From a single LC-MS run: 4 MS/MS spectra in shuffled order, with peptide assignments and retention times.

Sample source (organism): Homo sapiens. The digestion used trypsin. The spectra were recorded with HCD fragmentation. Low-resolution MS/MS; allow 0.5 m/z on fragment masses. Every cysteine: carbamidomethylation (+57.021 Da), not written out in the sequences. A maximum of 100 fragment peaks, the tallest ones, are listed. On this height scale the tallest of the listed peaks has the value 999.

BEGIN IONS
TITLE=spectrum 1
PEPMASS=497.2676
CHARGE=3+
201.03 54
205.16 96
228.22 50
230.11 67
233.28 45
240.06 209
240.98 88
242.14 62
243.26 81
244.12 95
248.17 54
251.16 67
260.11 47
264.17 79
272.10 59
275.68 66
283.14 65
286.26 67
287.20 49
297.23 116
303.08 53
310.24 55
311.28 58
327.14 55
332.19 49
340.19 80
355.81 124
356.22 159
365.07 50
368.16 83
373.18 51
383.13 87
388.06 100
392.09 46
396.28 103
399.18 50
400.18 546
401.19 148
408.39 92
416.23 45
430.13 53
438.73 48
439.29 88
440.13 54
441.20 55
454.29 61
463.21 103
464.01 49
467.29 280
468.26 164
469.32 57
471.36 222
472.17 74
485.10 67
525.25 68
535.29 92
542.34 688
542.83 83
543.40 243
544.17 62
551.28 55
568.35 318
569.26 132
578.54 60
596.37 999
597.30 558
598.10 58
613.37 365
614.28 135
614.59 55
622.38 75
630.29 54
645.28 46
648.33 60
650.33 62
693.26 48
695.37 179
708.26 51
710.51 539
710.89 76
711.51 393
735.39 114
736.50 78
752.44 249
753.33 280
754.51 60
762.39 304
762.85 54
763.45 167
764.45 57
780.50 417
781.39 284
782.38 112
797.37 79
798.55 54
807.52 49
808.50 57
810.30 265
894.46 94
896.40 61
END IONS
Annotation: b2 = 228.22, a3 = 297.23, y8++ = 355.81, b4 = 396.28, y4 = 400.18, y4 iso1 = 401.19, y5-NH3 = 454.29, b5 = 467.29, y5 = 471.36, y5 iso1 = 472.17, y6 = 542.34, a6 = 568.35, b6 = 596.37, y7 = 613.37, y7 iso1 = 614.28, y8 = 710.51, b8-H2O = 762.39, b8 = 780.50, y9 = 797.37, y10 = 894.46
First choice: RAPAAEPSPAAAPAGR [99%]
Elution time: 17.6 minutes

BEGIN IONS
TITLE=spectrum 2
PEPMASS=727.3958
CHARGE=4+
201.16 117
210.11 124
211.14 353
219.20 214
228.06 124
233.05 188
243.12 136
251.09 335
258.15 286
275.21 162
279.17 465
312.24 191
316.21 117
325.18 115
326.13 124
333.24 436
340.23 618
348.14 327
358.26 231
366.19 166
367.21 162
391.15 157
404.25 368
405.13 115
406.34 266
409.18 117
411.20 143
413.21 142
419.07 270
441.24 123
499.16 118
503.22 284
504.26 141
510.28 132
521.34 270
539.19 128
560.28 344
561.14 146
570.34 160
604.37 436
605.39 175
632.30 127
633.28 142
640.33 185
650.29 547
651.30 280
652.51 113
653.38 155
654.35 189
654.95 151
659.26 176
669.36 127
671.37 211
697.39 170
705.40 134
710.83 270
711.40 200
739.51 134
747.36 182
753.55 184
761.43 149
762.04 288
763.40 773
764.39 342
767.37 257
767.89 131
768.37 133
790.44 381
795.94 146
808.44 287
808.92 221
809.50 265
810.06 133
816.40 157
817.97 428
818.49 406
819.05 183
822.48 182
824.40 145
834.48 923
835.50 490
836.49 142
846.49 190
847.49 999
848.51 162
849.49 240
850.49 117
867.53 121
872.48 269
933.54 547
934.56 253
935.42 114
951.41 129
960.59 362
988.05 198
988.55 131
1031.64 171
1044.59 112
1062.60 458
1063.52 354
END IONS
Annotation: b2 = 258.15, y2 = 275.21, b3-NH3 = 340.23, y3 = 406.34, y4-H2O = 503.22, y4 = 521.34, b5 = 570.34, y5-H2O = 632.30, y5-NH3 = 633.28, y5 = 650.29, y5 iso1 = 651.30, b6-H2O = 653.38, b6-NH3 or b11++ = 654.35, b6 = 671.37, y6 = 763.40, y6 iso1 = 764.39, b13++ = 767.37, b7-H2O = 790.44, b7 = 808.44, y7-H2O = 816.40, b14++ = 817.97, y7 = 834.48, y7 iso1 = 835.50, y8 = 933.54, y8 iso1 = 934.56, y9 = 1062.60, y9 iso1 = 1063.52
First choice: TRVNVTHKEEIILTPIEVAIEDMQK [99%]
Elution time: 47.3 minutes

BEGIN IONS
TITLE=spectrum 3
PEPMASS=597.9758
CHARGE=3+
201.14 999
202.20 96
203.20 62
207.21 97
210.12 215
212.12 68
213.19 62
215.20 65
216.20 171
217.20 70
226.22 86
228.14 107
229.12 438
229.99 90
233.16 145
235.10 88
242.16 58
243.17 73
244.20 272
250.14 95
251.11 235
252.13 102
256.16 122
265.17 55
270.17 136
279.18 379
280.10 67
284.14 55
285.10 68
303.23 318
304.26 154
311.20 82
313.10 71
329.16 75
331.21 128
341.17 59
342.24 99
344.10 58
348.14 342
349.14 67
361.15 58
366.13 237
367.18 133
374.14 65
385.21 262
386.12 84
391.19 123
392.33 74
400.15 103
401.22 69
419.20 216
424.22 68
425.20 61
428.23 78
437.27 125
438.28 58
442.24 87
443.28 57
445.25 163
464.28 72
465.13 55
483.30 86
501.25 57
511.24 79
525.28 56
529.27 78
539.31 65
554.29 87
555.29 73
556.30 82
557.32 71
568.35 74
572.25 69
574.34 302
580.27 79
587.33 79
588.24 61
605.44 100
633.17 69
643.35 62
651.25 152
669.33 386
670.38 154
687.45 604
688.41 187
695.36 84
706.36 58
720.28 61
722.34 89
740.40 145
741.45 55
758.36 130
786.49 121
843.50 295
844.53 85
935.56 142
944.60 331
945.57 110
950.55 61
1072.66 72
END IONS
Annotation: a2 = 201.14, y2-H2O = 226.22, b2 = 229.12, y2 = 244.20, b5++ = 279.18, y3 = 331.21, b3 = 342.24, y4-NH3 = 428.23, y4 = 445.25, b5-H2O = 539.31, y5-H2O = 556.30, y5 = 574.34, y6 = 687.45, y6 iso1 = 688.41, y7 = 786.49, y8 = 843.50, y8 iso1 = 844.53, y9 = 944.60, y9 iso1 = 945.57, y10 = 1072.66
First choice: DLLTNYQTGVLENSPK [99%]
Elution time: 41.0 minutes

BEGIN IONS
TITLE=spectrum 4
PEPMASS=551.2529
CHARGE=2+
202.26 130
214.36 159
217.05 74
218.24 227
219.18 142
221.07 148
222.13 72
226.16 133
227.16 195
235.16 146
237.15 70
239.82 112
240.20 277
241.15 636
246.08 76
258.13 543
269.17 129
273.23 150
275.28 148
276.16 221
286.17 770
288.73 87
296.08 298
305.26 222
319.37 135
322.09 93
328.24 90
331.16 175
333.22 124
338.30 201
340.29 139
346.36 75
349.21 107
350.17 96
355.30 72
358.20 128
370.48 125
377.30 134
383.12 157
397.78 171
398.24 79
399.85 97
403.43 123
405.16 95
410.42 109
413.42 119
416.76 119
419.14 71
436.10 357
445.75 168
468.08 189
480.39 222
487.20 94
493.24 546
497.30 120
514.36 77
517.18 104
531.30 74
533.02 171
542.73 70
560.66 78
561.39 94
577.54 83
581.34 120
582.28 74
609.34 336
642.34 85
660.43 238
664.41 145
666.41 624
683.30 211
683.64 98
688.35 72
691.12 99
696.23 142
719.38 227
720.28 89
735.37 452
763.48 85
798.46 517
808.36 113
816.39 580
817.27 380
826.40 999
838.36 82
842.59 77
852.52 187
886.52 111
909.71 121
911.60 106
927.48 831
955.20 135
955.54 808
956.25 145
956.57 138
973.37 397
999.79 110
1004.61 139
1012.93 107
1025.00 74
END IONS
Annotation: a2 = 258.13, b2-NH3 = 269.17, y2 = 276.16, b2 = 286.17, a3 = 355.30, b3 = 383.12, y3-NH3 = 419.14, y3 = 436.10, b4 = 480.39, y4 = 493.24, b5 = 609.34, b6 = 666.41, y6 = 719.38, y6 iso1 = 720.28, b7-H2O = 808.36, y7 = 816.39, y7 iso1 = 817.27, b7 = 826.40, b8 = 955.54
First choice: REPPEGCEK [99%]
Elution time: 12.2 minutes